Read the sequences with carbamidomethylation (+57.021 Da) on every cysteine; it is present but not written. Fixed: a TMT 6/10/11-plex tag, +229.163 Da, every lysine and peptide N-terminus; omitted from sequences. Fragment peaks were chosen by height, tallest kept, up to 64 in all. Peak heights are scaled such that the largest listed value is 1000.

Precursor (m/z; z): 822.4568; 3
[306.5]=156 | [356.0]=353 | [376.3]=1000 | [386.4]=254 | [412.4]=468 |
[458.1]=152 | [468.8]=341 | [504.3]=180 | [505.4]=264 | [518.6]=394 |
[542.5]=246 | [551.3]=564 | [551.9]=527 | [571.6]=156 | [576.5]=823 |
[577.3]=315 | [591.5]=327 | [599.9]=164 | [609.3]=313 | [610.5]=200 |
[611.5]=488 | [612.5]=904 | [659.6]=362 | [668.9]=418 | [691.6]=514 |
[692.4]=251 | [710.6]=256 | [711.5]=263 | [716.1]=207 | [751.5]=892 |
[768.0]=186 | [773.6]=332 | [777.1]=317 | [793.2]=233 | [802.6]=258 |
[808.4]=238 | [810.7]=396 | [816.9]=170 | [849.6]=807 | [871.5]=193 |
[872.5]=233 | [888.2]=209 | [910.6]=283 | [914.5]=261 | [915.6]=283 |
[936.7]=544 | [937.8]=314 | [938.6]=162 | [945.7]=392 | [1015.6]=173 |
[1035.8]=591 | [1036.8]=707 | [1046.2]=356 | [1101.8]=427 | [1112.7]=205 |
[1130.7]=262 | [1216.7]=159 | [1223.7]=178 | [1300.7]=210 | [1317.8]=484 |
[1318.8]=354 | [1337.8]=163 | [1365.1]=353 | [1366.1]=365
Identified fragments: y_1 (376.3), y_3 (576.5), b_8 (1035.8), b_7 (936.7), y_4 (691.6), b_4 (611.5), y_10 (1317.8), y_8 (1101.8), b_14-H2O²⁺ (810.7), b_16²⁺ (945.7), b_11 iso1 (1366.1), y_10²⁺ (659.6), y_10 iso1 (1318.8), b_11 (1365.1), b_7 iso1 (937.8), y_6 (915.6), y_2 (505.4), b_12²⁺ (711.5), b_5 (710.6), b_2 (386.4), y_4 iso1 (692.4), b_15²⁺ (888.2), y_11²⁺ (716.1), precursor-H2O³⁺ (816.9), y_9 (1216.7), b_4²⁺ (306.5)
Interpretation: GVPQVLIVITDGESHDAEK - confident
Error: -3.8 ppm
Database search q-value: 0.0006
Measured neutral mass: 2464.349 Da
Stretches of unproven order: G1-V2, P3-Q4, S14-H15

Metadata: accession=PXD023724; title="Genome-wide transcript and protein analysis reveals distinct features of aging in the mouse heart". Taxonomy: Mus musculus. Cross-sectional aging study of hearts from genetically diverse Diversity Outbred mice at 6, 12 and 18 months of age, combining transcriptome and TMT proteome data to find age-related changes and genetic loci modulating them. Ten mice of mixed age and sex were labelled per TMT 10-plex batch, and each batch was fractionated. Sample details: strain: Diversity Outbred; material: heart; mixed in run: 10 mice of ages 6, 12 and 18 months, both sexes. Proteins were digested with trypsin. Instrument: Orbitrap Fusion (fragmentation by CID). The fragment scans are low resolution (about ±0.5 m/z).